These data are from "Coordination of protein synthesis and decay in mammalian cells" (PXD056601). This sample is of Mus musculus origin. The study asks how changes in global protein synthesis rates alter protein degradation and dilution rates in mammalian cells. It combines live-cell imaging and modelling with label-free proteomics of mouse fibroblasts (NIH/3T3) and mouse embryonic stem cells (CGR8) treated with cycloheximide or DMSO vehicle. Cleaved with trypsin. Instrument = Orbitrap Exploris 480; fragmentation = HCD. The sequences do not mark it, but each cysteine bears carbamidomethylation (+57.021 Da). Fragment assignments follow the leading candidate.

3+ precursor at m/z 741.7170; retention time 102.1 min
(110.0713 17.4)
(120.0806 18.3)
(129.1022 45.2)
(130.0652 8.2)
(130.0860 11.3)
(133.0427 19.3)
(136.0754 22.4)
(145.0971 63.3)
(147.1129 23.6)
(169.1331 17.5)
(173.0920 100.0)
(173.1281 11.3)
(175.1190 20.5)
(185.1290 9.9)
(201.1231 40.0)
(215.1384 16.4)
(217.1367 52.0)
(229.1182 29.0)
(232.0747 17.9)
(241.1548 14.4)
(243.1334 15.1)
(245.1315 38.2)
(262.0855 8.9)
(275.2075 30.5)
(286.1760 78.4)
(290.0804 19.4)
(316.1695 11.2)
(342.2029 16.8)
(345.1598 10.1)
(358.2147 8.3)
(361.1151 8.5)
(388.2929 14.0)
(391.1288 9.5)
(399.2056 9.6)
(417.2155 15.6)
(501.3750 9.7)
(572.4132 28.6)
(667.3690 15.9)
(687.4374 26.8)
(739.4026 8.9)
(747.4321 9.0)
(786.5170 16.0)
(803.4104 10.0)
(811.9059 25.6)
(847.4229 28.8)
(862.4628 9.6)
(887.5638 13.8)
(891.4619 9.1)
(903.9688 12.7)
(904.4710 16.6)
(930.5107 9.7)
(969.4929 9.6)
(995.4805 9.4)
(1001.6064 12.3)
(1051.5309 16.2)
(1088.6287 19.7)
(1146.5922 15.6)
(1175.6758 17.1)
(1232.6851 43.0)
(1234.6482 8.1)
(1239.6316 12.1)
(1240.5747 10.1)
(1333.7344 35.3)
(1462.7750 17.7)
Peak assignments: y1-H2O+ 129.1022, y1-NH3+ 130.0860, imm. C(cam) 133.0427, a2+ 145.0971, y1+ 147.1129, b2+ 173.0920, int(TV-CO) 173.1281, int(AL) 185.1290, int(TV) 201.1231, int(LM-CO) 217.1367, int(AC) 232.0747, int(LM) 245.1315, int(CE-CO) 262.0855, y2+ 275.2075, b3+ 286.1760, int(CE) 290.0804, int(ALM) 316.1695, int(LAC) 345.1598, int(LML) 358.2147, int(ACE) 361.1151, y3+ 388.2929, int(CET) 391.1288, b4-H2O+ 399.2056, b4+ 417.2155, y4+ 501.3750, y5+ 572.4132, y13++ 667.3690, y6+ 687.4374, y7+ 786.5170, y15++ 811.9059, y16++ 847.4229, y8+ 887.5638, y17++ 903.9688, y17++ isotope 904.4710, y18++ 969.4929, y9+ 1001.6064, y10+ 1088.6287, y11+ 1175.6758, y12+ 1232.6851, y13+ 1333.7344, y14+ 1462.7750
Best hit: TALMLACETGSSNTVDALIKK [99%]
Precursor mass error: +0.2 ppm; From protein: Ankycorbin (Rai14, Q9EP71); Organism: Mus musculus; Neutral mass: 2222.129 Da